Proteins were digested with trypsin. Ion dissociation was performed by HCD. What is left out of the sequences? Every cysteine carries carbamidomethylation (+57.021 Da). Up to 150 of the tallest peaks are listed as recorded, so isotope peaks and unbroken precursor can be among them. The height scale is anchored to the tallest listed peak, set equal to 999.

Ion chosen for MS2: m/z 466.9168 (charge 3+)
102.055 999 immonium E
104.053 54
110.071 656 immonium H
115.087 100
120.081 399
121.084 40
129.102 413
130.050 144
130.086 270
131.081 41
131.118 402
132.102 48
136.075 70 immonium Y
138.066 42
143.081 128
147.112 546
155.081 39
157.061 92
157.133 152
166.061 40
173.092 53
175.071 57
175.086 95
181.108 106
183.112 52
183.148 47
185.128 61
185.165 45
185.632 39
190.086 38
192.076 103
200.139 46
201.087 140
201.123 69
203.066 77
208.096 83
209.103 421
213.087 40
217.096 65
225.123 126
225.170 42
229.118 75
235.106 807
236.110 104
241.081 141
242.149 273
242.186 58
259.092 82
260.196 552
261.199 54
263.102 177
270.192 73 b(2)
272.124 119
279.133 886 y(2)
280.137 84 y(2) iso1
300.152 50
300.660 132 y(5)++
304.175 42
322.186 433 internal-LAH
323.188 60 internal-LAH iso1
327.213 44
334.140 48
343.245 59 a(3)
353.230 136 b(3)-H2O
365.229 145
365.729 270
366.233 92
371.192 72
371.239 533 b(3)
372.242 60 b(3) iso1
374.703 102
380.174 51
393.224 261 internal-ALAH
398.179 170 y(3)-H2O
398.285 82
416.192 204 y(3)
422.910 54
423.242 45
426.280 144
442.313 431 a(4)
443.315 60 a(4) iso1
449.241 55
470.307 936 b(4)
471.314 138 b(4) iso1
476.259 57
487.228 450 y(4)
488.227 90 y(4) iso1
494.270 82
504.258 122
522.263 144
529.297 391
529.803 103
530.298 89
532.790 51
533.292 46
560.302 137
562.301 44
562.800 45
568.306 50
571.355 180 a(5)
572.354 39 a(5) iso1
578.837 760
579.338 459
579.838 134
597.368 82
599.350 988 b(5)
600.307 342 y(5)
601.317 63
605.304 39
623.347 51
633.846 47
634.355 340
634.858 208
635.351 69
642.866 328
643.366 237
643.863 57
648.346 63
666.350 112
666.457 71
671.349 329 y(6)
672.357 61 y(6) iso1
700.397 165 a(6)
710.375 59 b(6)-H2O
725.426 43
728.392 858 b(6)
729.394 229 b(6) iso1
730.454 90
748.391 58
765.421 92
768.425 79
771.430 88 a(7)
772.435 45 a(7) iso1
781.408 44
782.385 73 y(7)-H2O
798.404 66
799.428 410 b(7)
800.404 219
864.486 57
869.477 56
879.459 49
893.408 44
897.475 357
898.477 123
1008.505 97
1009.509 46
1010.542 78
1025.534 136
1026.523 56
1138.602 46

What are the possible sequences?
RITVEEALAHPY, 99%

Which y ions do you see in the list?
y2, y3, y4, y5 and y6.